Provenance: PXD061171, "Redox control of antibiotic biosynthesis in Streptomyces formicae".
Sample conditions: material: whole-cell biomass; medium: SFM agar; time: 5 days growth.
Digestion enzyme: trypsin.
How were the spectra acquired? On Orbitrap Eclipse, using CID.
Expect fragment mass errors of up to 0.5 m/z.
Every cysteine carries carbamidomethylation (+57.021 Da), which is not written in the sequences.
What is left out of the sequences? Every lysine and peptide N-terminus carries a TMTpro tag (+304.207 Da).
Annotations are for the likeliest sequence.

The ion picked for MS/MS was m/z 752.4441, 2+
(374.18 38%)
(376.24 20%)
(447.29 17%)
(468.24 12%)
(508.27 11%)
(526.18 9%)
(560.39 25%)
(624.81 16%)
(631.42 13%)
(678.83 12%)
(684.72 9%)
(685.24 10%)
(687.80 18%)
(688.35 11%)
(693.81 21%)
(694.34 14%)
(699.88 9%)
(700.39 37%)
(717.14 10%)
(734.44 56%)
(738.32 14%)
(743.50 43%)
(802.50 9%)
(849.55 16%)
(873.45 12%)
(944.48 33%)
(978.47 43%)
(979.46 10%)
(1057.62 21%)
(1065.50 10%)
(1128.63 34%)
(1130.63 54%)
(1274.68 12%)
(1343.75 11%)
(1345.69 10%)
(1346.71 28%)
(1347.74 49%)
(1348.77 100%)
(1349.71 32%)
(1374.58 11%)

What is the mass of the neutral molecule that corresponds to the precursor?
The expression (m/z − 1.00728) × 2 evaluates to 1502.874 Da.

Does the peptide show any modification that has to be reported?
No reportable modification.

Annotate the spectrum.
374.18 -> y(4) | 376.24 -> b(1) | 447.29 -> b(2) | 560.39 -> b(3) | 631.42 -> b(4) | 743.50 -> prec-H2O²⁺ | 802.50 -> y(8) | 873.45 -> y(9) | 944.48 -> y(10) | 1057.62 -> y(11) | 1128.63 -> y(12) | 1130.63 -> b(9)

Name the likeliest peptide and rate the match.
* AAIAASLLDAAGR	99%

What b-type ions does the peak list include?
b1, b2, b3, b4 and b9.

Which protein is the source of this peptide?
Metallo-beta-lactamase family protein (KY5_8079, A0A291QNF4), residues 420 to 432.

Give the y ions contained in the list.
y4, y8, y9, y10, y11 and y12.